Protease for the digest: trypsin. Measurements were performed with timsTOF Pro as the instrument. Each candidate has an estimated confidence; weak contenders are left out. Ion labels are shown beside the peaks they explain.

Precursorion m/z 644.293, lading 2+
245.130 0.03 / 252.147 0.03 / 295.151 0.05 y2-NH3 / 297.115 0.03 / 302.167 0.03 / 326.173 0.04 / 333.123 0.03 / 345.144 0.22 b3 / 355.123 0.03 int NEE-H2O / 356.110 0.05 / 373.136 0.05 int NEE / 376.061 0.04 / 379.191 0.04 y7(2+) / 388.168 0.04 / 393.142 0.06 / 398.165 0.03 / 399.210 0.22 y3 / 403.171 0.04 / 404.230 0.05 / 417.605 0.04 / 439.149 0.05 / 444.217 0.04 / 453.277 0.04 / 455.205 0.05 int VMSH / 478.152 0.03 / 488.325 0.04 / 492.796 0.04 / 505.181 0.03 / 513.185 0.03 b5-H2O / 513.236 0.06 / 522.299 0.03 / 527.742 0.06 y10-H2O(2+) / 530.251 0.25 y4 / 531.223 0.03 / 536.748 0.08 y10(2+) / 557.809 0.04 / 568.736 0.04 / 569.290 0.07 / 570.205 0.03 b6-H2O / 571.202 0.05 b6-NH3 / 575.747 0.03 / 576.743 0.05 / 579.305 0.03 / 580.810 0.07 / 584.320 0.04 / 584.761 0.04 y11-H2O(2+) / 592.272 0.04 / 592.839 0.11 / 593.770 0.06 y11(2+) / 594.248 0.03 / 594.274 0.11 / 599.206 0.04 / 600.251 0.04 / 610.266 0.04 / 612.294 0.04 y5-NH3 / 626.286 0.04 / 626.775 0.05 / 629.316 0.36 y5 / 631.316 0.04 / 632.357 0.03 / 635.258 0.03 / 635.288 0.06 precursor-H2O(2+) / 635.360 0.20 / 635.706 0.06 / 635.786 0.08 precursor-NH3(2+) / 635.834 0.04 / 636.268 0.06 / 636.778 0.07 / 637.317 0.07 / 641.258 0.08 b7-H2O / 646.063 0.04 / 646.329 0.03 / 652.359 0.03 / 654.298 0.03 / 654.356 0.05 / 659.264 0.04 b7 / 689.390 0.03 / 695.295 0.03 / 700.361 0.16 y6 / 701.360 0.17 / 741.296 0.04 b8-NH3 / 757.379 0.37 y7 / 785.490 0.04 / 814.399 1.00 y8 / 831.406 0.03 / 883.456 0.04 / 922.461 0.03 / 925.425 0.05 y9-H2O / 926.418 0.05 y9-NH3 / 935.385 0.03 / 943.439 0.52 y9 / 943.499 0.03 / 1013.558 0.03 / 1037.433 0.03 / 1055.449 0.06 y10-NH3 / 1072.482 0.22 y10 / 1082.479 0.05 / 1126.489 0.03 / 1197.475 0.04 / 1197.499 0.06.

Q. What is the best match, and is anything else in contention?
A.
* TNEEGGAVMSHR | 0.99

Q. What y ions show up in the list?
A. y3, y4, y5, y6, y7, y8, y9, y10 and y11.